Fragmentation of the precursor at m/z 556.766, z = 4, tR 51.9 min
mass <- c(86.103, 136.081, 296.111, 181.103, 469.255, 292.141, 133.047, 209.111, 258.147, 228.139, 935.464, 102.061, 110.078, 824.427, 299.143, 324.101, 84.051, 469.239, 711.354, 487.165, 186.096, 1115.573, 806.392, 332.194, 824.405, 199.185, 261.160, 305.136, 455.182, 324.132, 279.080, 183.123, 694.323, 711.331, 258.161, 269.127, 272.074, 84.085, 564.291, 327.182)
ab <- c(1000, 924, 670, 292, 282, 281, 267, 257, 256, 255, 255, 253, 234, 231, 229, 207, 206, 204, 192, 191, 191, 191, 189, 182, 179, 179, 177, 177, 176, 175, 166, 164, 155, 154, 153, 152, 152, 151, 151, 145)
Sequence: SGIINATEC(cam)YYQINQHANK (fairly high, 90%)
Molecular formula: C95H146N28O32S | Calculated monoisotopic mass: 2223.0379 Da | Intensity explained: 25% | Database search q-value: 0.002 | Protein: Transaldolase (tal, P56108) | Protein's organism: Helicobacter pylori | Precursor neutral mass: 2223.035 Da | Residues whose order the peaks leave open: S1-I3, I4-Y10, Y11-Q12, N14-Q15, N18-K19
Interpreted peaks: C(cam) immonium 133.05; b3+ 258.15; y2+ 261.16; y3+ 332.19; y4+ 469.26; int. C(cam)YY 487.17; y6-NH3+ 694.32; y11-NH3++ 711.33; y6+ 711.35; y7+ 824.43; y8-NH3+ 935.46; y9+ 1115.57

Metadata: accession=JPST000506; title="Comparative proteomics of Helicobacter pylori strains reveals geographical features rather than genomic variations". Conditions of this sample: organism: Helicobacter pylori. Cleaved with trypsin.